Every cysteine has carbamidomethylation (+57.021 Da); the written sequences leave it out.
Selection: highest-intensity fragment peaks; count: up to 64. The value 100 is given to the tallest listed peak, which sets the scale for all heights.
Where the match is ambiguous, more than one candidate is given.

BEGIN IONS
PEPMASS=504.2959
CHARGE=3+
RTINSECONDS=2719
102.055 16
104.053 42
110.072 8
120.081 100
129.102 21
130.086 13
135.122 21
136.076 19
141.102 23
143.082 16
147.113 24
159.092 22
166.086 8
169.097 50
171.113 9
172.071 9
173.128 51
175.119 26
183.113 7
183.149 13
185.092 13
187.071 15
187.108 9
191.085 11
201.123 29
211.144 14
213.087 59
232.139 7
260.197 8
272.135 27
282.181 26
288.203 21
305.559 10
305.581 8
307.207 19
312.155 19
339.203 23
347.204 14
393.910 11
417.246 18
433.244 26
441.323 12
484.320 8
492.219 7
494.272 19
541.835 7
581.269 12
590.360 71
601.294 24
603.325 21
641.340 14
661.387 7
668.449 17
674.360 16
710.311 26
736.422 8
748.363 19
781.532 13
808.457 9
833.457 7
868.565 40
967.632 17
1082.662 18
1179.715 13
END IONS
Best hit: ISMPDVSLNLK[+6.0201]GPK[+6.0201]
Confidence: 99%
PTMs: a heavy SILAC label on K11 and a heavy SILAC label on K14 | Chemical formula: C54[13C]12H115N17O20S | Precursor error: +2.1 ppm | Intensity explained: 32% | Backbone bonds with an ion: 9 of 13 | From protein: AHNAK nucleoprotein (Ahnak, E9Q616) | Location: 1572-1585 | Precursor neutral mass: 1509.866 Da
Fragment matches: M immonium = 104.05 | y1-H2O = 135.12 | a2 = 173.13 | b2-H2O = 183.11 | b2 = 201.12 | y3 = 307.21 | int(PDV) = 312.16 | y11(3+) = 393.91 | y4 = 441.32 | y9(2+) = 484.32 | y10(2+) = 541.84 | y11(2+) = 590.36 | y6 = 668.45 | y7 = 781.53 | y8 = 868.57 | y9 = 967.63 | y10 = 1082.66 | y11 = 1179.72

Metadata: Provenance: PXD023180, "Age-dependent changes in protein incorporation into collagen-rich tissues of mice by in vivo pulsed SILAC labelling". This one is from Mus musculus. Bone/cartilage: DTT/IAA, 4 M GuHCl, trypsin; plasma and cryomilled skin: urea/SDS extraction, methanol/chloroform precipitation, trypsin; C18 SPE. Nano-LC (50 cm EASY-Spray, 60 min gradient) on Orbitrap Fusion Lumos or Q Exactive HF. Sample details: treatment: pulsed SILAC heavy lysine diet. Proteins were digested with trypsin. Fragmentation method: HCD.